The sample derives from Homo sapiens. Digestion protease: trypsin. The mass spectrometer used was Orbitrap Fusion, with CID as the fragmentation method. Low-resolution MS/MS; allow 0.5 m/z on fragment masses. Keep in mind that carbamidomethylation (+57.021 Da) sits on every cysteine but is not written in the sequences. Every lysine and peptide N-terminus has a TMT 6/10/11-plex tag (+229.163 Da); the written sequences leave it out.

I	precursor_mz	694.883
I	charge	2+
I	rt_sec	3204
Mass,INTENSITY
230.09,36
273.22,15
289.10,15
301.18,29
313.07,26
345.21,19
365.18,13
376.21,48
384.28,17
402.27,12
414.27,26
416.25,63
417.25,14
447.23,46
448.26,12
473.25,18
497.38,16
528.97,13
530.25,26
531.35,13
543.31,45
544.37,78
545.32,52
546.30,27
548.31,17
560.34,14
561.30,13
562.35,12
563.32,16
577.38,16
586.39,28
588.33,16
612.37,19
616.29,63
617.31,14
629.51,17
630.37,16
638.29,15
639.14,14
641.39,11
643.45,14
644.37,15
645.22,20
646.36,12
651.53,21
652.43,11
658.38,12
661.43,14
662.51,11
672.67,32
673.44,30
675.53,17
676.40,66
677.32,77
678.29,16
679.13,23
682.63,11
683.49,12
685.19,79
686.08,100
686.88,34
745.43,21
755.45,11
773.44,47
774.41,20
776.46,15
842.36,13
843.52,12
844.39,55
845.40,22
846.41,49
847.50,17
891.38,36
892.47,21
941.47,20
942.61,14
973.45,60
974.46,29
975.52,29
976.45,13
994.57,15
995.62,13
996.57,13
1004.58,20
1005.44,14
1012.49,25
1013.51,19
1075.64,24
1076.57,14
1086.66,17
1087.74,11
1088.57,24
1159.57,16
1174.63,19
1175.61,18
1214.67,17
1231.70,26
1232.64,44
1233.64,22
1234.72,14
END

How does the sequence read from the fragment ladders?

Since the precursor at m/z 694.883 has charge 2+, its neutral mass is 1387.751 Da.

y series, read from the C-terminus, beginning at water plus a proton (19.018):
y? 416.25: +397.23 = a stretch that the mass alone does not identify
y? 616.29: +200.04 = a gap that may be A + E, or L/I + S, or T + V (this step gives no order)
y? 745.43: +129.14 = E
y? 846.41: +100.98 = T
y? 1088.57: +242.16 = a gap that may be E + L/I, or N + Q (this step gives no order)
Last y -> MH+ (whole peptide): 300.19 = A with the terminal +229.16

The b series is read from the N-terminus and starts from a proton (1.007):
b1 301.18: +300.17 = A with the terminal +229.16
b2 414.27: +113.09 = L/I
b3 543.31: +129.04 = E
b4 644.37: +101.06 = T
b5 773.44: +129.07 = E
b6 844.39: +70.95 = A
b7 973.45: +129.06 = E
b8 1086.66: +113.21 = L/I
b9 1214.67: +128.01 = Q
Gap between the last b ion and the whole peptide (MH+, less water): 156.08 = R

Assigned peptide AIETEAELQR, theoretical mass 1387.751 Da. These steps cannot tell L from I.

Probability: 99%
Ions assigned: y3+ 416.25; y5+ 616.29; y6+ 745.43; y7+ 846.41; y9+ 1088.57; b1+ 301.18; b2+ 414.27; b3+ 543.31; b4+ 644.37; b5+ 773.44; b6+ 844.39; b7+ 973.45; b8+ 1086.66; b9+ 1214.67; a1+ 273.22; precursor-H2O++ 686.08; y3+ isotope 417.25; y5+ isotope 617.31; b5+ isotope 774.41; b6+ isotope 845.40; y7+ isotope 847.50; b7+ isotope 974.46; b8+ isotope 1087.74